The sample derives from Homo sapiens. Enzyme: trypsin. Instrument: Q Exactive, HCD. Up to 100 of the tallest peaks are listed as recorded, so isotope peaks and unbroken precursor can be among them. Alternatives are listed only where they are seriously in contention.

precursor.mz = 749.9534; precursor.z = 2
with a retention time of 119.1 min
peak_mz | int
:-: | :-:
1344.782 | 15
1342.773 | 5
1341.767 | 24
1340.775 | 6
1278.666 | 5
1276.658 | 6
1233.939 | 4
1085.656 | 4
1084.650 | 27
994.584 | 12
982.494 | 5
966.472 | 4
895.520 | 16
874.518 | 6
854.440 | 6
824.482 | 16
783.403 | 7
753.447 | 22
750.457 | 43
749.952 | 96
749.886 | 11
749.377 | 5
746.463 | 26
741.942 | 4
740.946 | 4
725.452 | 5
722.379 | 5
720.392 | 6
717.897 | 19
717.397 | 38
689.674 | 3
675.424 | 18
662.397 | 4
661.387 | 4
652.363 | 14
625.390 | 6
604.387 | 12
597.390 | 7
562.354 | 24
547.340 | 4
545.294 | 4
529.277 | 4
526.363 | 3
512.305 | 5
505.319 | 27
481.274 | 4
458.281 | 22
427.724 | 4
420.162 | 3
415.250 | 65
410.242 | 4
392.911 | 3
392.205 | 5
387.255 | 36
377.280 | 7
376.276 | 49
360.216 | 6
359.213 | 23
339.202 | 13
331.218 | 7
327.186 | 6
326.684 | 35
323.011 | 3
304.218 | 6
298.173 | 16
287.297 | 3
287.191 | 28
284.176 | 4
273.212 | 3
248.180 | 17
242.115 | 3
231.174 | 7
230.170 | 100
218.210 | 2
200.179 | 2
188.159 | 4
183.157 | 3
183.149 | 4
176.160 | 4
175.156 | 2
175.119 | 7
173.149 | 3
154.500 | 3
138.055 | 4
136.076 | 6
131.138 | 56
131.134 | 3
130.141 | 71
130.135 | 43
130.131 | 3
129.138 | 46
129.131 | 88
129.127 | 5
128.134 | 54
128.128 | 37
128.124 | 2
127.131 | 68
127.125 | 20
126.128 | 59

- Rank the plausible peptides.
  (tmt)-GQPLQAAVEK(tmt) (0.99)

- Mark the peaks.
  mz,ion
230.170,whole tag
749.952,prec++
129.131,tag reporter
130.141,tag reporter
127.131,tag reporter
415.250,b2+
126.128,tag reporter
131.138,tag reporter
128.134,tag reporter
376.276,y1+
129.138,tag reporter
750.457,prec++ M+1
130.135,tag reporter
128.128,tag reporter
387.255,a2+
287.191,b1+
505.319,y2+
1084.650,y8+
746.463,y5+
753.447,b5+
127.125,tag reporter
675.424,y4+
895.520,b7+
824.482,b6+
339.202,int QPL
604.387,y3+
994.584,b8+
231.174,whole tag M+1
377.280,y1+ M+1
597.390,a4+
625.390,b4+
874.518,y6+
512.305,b3+
129.127,tag reporter
725.452,a5+
1085.656,y8+ M+1
481.274,int PLQAA
410.242,int PLQA
740.946,prec-H2O++
131.134,tag reporter
130.131,tag reporter
128.124,tag reporter

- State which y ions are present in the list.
  y1, y2, y3, y4, y5, y6 and y8.